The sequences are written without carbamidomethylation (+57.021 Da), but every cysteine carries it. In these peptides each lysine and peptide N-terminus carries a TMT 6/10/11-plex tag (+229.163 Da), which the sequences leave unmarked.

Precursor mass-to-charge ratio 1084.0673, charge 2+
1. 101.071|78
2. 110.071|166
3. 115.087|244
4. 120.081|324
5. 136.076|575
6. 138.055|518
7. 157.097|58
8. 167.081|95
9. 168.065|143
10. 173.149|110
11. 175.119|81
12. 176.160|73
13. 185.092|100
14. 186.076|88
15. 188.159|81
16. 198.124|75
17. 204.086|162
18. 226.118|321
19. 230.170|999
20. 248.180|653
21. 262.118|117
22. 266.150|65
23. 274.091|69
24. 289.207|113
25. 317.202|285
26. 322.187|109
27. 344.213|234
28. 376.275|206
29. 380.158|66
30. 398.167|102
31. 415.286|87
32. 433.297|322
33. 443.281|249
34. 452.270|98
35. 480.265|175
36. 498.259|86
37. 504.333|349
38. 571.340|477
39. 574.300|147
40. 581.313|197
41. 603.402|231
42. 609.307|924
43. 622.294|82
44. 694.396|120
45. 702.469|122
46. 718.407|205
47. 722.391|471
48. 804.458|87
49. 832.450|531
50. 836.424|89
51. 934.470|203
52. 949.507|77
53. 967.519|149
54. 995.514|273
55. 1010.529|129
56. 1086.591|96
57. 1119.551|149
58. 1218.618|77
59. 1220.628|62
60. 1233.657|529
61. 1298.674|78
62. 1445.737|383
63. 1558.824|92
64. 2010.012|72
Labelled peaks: y2 = 322.19, y5 = 622.29, y7 = 836.42, y8 = 949.51, y11 = 1233.66, y13 = 1445.74, y14 = 1558.82, b1 = 317.20, b2 = 480.27, b3 = 609.31, b4 = 722.39, b6 = 934.47, b8 = 1119.55, b9 = 1218.62, a1 = 289.21, a2 = 452.27, a3 = 581.31, a4 = 694.40, internal PDGQ = 398.17, Imm-Q = 101.07, Imm-F = 120.08, Imm-Y = 136.08, intact tag = 230.17
Call: SYELPDGQVITIGNERF
Estimated confidence: confident
PTMs: only the fixed ones; Molecular formula: C94[13C]4H152N23[15N]O31; Calculated mass: 2166.1160 Da; Cleavages seen: 10 of 16; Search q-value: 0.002; Observed mass: 2166.120 Da; Cleavage: one end was not made by the enzyme; Residues the ladder does not order: P5-D6, G7-Q8, T11-I12, G13-E15, R16-F17

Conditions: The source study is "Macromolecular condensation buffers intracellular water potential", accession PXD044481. The sample was prepared from Mus musculus. Digestion: trypsin. Spectra were acquired by HCD fragmentation; the instrument was Q Exactive.